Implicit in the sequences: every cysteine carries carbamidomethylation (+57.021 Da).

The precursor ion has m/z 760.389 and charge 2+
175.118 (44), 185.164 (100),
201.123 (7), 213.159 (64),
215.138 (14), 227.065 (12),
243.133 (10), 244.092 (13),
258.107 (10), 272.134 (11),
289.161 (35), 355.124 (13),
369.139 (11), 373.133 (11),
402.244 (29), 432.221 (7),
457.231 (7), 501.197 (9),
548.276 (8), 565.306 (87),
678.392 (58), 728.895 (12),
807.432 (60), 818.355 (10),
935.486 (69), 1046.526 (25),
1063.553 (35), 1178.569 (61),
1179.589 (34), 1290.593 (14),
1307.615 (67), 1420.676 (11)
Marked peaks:
ion	m/z
y1	175.118
y2	289.161
y3	402.244
y4	565.306
y5	678.392
y6	807.432
y7	935.486
y8	1063.553
y9	1178.569
y10	1307.615
b2	213.159
b4	457.231
y2-NH3	272.134
y4-NH3	548.276
y8-NH3	1046.526
y10-NH3	1290.593
a2	185.164
internal LE-CO	215.138
internal LE	243.133
internal DQ	244.092
internal QE	258.107
internal EDQ-H2O	355.124
internal EDQ	373.133
Shortlist:
- VLEDQQEIYLNR	very strong, 99%
Modified residues: none
Chemical formula: C66H106N18O23
Intensity explained: 88%
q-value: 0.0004
Stretches of unproven order: V1-L2

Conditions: Hand-picked colonies rinsed in filtered seawater, collected on 0.2 µm filters and flash frozen; SDS protein extraction, tube-gel trypsin digestion; 4 h C18 nanoLC gradient on a Q Exactive HF, MS1 m/z 380-1280, data-dependent acquisition. The sample: organism: Trichodesmium; material: colonies of mixed morphology; setting: open ocean surface, subtropical Atlantic; extract: SDS protein extract, tryptic digest. Protease for the digest: trypsin. Instrument | Q Exactive HF.